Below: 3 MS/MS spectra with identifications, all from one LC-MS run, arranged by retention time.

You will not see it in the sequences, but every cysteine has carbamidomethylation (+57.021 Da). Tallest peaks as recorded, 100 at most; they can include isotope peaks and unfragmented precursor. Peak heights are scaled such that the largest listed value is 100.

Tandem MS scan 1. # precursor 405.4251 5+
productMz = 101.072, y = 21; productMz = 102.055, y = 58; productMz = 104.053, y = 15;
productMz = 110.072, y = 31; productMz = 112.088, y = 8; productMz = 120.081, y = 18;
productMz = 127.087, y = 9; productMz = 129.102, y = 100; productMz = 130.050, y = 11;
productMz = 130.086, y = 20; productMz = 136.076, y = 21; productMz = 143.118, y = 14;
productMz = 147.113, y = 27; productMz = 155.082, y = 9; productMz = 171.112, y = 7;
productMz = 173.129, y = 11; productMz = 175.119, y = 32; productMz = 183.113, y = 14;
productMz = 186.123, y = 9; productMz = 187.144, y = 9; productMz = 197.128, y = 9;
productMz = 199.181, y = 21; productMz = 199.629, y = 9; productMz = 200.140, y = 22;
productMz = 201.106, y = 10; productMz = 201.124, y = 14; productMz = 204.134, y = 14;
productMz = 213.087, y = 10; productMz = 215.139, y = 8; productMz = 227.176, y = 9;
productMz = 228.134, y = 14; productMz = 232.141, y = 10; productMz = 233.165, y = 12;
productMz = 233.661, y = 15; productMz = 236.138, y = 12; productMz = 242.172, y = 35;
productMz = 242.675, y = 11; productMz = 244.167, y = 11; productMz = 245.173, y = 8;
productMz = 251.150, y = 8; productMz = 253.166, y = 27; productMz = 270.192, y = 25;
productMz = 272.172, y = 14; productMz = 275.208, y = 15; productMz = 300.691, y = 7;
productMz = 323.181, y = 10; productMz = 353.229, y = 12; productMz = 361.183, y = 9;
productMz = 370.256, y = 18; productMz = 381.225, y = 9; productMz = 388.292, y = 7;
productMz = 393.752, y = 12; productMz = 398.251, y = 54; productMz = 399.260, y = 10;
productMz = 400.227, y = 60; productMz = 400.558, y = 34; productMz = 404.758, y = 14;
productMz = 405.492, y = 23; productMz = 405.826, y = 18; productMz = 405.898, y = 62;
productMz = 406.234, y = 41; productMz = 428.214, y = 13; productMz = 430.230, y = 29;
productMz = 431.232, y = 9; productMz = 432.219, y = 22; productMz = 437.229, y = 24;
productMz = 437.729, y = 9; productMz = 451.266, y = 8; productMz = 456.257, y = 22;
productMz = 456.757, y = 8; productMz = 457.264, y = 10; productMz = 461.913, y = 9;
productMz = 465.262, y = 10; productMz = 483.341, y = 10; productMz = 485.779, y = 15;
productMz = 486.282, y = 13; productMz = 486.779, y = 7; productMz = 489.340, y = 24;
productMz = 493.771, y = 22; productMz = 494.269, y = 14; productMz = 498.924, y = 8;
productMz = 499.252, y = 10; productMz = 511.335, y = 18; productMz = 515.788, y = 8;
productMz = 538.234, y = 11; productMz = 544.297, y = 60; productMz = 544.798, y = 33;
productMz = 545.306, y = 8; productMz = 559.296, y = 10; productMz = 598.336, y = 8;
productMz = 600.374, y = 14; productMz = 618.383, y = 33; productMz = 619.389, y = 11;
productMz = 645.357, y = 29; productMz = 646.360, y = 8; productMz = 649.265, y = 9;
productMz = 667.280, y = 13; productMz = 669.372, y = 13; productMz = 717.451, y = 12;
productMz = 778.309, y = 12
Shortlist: {"LRQIESGHQQEVETLKK": "99%"}
Modifications: none | Bonds covered: 10 of 16 | Source protein: Phosphatidylinositol-3,5-bisphosphate 3-phosphatase MTMR3 (MTMR3, Q13615)
Peak assignments:
mz,ion
101.072,Q immonium
102.055,E immonium
110.072,H immonium
112.088,R-NH3 immonium
127.087,b2-NH3^2+
129.102,y1-H2O
130.086,y1-NH3
147.113,y1
199.629,b3^2+
245.173,y4^2+
253.166,b2-NH3
270.192,b2
275.208,y2
300.691,y5-H2O^2+
370.256,a3
381.225,b3-NH3
388.292,y3
398.251,b3
461.913,y12^3+
483.341,a4
489.340,y4
511.335,b4
600.374,y5-H2O
618.383,y5
619.389,y5 iso1
717.451,y6

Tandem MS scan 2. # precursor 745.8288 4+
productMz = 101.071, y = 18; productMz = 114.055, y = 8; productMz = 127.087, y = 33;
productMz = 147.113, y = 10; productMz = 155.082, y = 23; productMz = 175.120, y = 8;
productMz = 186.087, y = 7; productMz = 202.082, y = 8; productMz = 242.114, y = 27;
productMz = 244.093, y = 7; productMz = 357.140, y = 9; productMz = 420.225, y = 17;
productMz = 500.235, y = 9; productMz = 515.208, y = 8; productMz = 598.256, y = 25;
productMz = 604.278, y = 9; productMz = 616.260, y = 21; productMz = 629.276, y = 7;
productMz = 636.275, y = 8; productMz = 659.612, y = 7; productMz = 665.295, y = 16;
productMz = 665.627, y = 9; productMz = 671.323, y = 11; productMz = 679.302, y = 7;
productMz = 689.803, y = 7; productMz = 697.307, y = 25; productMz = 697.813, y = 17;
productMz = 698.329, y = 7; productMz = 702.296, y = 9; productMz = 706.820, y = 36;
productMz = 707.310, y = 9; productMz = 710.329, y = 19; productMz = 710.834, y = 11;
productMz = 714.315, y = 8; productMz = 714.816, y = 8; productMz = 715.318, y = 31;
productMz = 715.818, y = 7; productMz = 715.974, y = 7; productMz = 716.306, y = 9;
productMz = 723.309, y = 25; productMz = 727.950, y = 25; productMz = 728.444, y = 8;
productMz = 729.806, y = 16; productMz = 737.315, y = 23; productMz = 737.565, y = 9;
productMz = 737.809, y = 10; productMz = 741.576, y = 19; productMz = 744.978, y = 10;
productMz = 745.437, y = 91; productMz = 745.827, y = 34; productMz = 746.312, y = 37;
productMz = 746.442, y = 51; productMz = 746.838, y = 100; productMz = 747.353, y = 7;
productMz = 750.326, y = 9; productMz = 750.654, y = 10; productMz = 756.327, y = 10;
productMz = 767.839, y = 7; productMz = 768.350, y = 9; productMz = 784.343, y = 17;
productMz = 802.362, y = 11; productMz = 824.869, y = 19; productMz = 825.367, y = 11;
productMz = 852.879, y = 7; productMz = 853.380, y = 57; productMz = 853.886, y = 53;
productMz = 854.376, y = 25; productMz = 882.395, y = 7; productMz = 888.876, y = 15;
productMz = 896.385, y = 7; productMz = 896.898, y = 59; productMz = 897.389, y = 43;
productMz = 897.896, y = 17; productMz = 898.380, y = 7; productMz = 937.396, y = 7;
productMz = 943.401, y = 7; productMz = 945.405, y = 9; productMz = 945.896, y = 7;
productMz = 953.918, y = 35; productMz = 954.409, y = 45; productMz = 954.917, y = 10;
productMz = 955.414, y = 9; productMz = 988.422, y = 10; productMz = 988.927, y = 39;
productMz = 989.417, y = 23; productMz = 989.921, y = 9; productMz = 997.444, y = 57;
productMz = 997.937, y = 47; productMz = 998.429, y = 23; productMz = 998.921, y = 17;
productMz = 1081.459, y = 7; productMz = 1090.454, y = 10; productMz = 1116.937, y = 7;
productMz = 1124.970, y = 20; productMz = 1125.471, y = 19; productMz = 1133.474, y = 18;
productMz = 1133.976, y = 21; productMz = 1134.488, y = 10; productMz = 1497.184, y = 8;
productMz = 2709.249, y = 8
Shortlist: {"GPSGTDTVSGQSNSGNN[Deamidated]GNNGKEREDSWK": "85%"}
Modifications: deamidation on N17 | Bonds covered: 15 of 28 | Source protein: Trinucleotide repeat-containing gene 6B protein (TNRC6B, Q9UPQ9)
Peak assignments:
mz,ion
101.071,Q immonium
127.087,a2
147.113,y1
155.082,b2
186.087,internal-GQ
202.082,internal-SN
242.114,b3
420.225,y3
515.208,b6
598.256,y16^3+
616.260,b7
636.275,y17^3+
665.295,y18^3+
665.627,y18^3+ iso1
697.307,b8-H2O
707.310,y27^4+
710.329,y12^2+
710.834,y12^2+ iso1
715.318,b8
741.576,precursor-NH3^4+
745.827,precursor^4+
767.839,y13^2+
784.343,b9-H2O
802.362,b9
824.869,y14^2+
825.367,y14^2+ iso1
853.380,y15^2+
853.886,y15^2+ iso1
896.898,y16^2+
945.405,b28^3+
953.918,y17^2+
988.422,y18-H2O^2+
988.927,y18-NH3^2+
997.444,y18^2+
997.937,y18^2+ iso1
998.429,y18^2+ iso2
1081.459,y20-NH3^2+
1124.970,y21-NH3^2+
1125.471,y21-NH3^2+ iso1
1133.474,y21^2+
1133.976,y21^2+ iso1

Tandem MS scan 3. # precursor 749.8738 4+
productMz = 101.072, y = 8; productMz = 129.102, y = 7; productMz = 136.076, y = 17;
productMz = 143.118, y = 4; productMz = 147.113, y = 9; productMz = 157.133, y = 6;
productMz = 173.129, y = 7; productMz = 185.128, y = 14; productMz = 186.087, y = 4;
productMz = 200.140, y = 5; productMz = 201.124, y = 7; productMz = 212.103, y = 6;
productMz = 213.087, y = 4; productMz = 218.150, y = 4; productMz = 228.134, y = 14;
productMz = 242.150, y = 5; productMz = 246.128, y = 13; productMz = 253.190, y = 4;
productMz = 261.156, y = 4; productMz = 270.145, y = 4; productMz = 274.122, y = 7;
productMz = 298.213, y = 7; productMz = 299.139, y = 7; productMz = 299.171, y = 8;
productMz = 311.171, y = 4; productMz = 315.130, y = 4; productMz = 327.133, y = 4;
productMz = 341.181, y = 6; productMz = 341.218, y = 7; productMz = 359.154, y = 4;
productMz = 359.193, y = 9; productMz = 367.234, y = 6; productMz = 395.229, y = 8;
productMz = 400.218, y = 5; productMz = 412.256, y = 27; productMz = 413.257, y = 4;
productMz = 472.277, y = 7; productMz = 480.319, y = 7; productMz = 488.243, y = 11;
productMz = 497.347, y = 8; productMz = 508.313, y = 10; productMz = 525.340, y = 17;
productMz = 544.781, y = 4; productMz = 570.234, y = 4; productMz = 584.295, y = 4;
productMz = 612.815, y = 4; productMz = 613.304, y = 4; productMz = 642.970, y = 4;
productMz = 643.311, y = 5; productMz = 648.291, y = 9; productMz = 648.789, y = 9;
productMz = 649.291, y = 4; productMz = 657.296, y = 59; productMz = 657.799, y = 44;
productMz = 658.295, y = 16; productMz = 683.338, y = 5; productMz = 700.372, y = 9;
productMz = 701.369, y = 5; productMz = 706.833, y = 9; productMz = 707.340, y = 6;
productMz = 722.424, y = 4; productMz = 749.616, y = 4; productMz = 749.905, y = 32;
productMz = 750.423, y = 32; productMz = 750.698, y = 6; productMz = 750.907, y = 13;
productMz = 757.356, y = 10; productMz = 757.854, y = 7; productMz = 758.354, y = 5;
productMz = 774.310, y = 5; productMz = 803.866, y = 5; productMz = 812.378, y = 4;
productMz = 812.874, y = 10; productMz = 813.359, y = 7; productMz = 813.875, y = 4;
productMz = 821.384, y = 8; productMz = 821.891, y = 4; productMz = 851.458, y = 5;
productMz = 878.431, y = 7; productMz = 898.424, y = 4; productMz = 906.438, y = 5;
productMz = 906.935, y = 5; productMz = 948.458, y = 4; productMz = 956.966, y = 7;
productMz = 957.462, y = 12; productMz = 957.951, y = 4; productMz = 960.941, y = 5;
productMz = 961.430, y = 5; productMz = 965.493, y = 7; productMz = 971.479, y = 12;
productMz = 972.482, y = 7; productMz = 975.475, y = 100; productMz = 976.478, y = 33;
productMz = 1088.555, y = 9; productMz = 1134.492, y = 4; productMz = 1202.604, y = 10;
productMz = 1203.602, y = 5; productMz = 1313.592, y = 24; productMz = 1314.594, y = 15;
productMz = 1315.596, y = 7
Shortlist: {"ISSALGQADQITGLQTVPSGTYSHGENHK": "99%"}
Modifications: none | Bonds covered: 11 of 28 | Source protein: Centrosome-associated protein ALMS1 (ALMS1, Q8TCU4)
Peak assignments:
mz,ion
101.072,Q immonium
129.102,y1-H2O
136.076,Y immonium
147.113,y1
173.129,a2
201.124,b2
242.150,internal-ALG
270.145,b3-H2O
299.171,internal-LGQ
315.130,internal-QAD
341.181,b4-H2O
359.193,b4
400.218,internal-QITG
472.277,b5
648.291,y12-H2O^2+
648.789,y12-NH3^2+
649.291,y12-NH3^2+ iso1
657.296,y12^2+
657.799,y12^2+ iso1
658.295,y12^2+ iso2
706.833,y13^2+
707.340,y13^2+ iso1
757.356,y14^2+
757.854,y14^2+ iso1
758.354,y14^2+ iso2
812.378,y15-H2O^2+
812.874,y15-NH3^2+
821.384,y15^2+
821.891,y15^2+ iso1
906.438,y17^2+
906.935,y17^2+ iso1
948.458,y18-NH3^2+
956.966,y18^2+
957.462,y18^2+ iso1
971.479,b10
972.482,b10 iso1
1313.592,y12
1314.594,y12 iso1
1315.596,y12 iso2

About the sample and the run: Sample organism: Homo sapiens. Recorded for this sample: strain: HEK293T; medium: DMEM with 10% fetal calf serum and 2 mM glutamine; method: Q Exactive, HCD, label-free. The proteins had been digested by trypsin. Fragmentation was carried out by HCD.